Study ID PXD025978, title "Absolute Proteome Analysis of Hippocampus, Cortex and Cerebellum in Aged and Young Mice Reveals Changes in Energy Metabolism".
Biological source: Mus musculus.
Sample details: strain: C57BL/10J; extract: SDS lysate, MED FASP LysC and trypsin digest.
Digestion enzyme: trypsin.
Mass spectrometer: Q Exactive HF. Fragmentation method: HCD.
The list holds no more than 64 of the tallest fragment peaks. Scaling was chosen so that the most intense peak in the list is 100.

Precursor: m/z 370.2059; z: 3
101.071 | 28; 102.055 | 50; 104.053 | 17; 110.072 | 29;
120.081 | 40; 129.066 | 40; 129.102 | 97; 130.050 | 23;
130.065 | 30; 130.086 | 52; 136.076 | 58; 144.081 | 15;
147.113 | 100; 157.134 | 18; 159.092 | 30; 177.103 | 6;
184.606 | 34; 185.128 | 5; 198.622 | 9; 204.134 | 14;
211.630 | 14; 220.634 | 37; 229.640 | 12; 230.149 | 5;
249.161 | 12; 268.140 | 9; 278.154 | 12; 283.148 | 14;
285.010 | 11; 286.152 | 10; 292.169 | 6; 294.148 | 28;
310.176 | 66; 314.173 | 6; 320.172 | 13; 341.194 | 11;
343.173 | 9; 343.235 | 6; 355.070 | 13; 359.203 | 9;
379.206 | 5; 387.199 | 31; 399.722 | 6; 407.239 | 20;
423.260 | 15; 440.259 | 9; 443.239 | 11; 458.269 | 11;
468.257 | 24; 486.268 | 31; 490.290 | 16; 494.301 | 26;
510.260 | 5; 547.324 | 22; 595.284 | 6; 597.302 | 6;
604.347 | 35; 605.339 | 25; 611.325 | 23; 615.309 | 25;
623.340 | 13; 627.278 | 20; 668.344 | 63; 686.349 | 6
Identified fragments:
- y1, 147.11
- y2, 310.18
- y3, 423.26
- y4, 494.30
- y5, 623.34
- b2, 286.15
- b3, 387.20
- b4, 486.27
- b5, 615.31
- b6, 686.35
- y1-18, 129.10
- y1-17, 130.09
- b2-18, 268.14
- b4-18, 468.26
- b5-18, 597.30
- a1, 102.06
- a3, 359.20
- a4, 458.27
- AL-28 internal, 157.13
- AL internal, 185.13
- EAL internal, 314.17
- imm. Y, 136.08
Sequence: ERTVEALYK
Conf.: very high, 99%
Mods: none
Molecular formula: C49H81N13O16
Calculated monoisotopic mass: 1107.5924 Da
Precursor error: +3.1 ppm
Intensity explained: 46%
Backbone bonds with an ion: 7 of 8
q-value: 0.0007
Protein: Solute carrier family 25 member 3 (Slc25a3, Q8VEM8)
Position in protein: 234-242
Organism: Mus musculus
Measured neutral mass: 1107.596 Da
Cleavage: one end was not made by the enzyme
Order not fixed by the main ion series: E1-R2